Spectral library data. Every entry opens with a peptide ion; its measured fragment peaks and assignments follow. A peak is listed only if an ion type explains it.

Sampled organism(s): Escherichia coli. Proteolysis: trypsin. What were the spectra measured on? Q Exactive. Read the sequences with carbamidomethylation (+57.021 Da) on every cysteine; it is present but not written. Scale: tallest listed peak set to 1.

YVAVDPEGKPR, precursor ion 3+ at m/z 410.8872
102.055(0.03) "imm(E)";136.076(1.00) "imm(Y)";143.118(0.36) "internal-VA-CO";171.113(0.21) "internal-VA"
175.119(0.06) "y1";186.124(0.03) "internal-GK";187.108(0.02) "internal-VD-CO";199.108(0.04) "internal-PE-CO"
215.102(0.03) "internal-VD";227.102(0.04) "internal-PE";235.144(0.45) "a2";263.139(0.07) "b2"
272.172(0.06) "y2";286.138(0.06) "internal-AVD";342.196(0.03) "y6^2";457.287(0.12) "y4"
586.331(0.07) "y5";683.382(0.25) "y6";798.408(0.08) "y7"
Confidence: 99%

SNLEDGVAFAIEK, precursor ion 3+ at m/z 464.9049
102.055(0.04) "imm(E)";120.081(1.00) "imm(F)";129.102(0.18) "y1-H2O";130.087(0.06) "y1-NH3"
147.112(0.19) "y1";157.097(0.04) "internal-GV";157.134(0.15) "internal-AI-CO";185.128(0.06) "internal-AI"
191.118(0.23) "internal-AF-CO";202.082(0.24) "b2";215.140(0.06) "internal-LE-CO";219.112(0.25) "internal-AF"
243.134(0.14) "internal-LE";258.145(0.21) "y2-H2O";276.156(0.23) "y2";290.149(0.14) "internal-AFA"
315.164(0.06) "b3";389.239(0.14) "y3";460.275(0.30) "y4";607.341(0.19) "y5"
678.385(0.08) "y6"
Confidence: 99%

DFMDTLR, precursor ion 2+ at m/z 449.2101
74.061(0.03) "imm(T)";86.097(0.49) "imm(L/I)";88.040(0.12) "a1";104.053(0.24) "imm(M)"
120.081(0.67) "imm(F)";158.093(0.02) "y1-NH3";175.119(0.16) "y1";235.107(1.00) "a2"
245.093(0.02) "b2-H2O";263.102(0.12) "b2";389.251(0.17) "y3";504.278(0.24) "y4"
635.315(0.36) "y5"
Confidence: 98%

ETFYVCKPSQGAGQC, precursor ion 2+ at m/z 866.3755
120.081(0.88) "imm(F)";129.066(0.10) "internal-GA";133.043(0.18) "imm(C(cam))";136.076(0.74) "imm(Y)"
179.048(1.00) "y1";185.092(0.09) "internal-PS";186.087(0.22) "internal-QG";213.087(0.43) "b2-H2O"
231.097(0.19) "b2";260.106(0.16) "internal-VC";283.143(0.18) "internal-FY-CO";289.096(0.15) "y2-H2O"
289.132(0.29) "internal-CK";290.080(0.25) "y2-NH3";307.107(0.09) "y2";311.139(0.19) "internal-FY"
314.147(0.17) "internal-QGAG";347.103(0.19) "y3-NH3";360.155(0.43) "b3-H2O";364.128(0.13) "y3"
378.166(0.30) "b3";513.234(0.12) "a4";523.219(0.16) "b4-H2O";541.233(0.14) "b4"
622.287(0.10) "b5-H2O";804.330(0.43) "y8";914.419(0.10) "y9-H2O";932.418(0.18) "y9"
1075.434(0.11) "y10-NH3";1092.457(0.41) "y10";1191.524(0.30) "y11";1354.586(0.13) "y12"
Confidence: 99%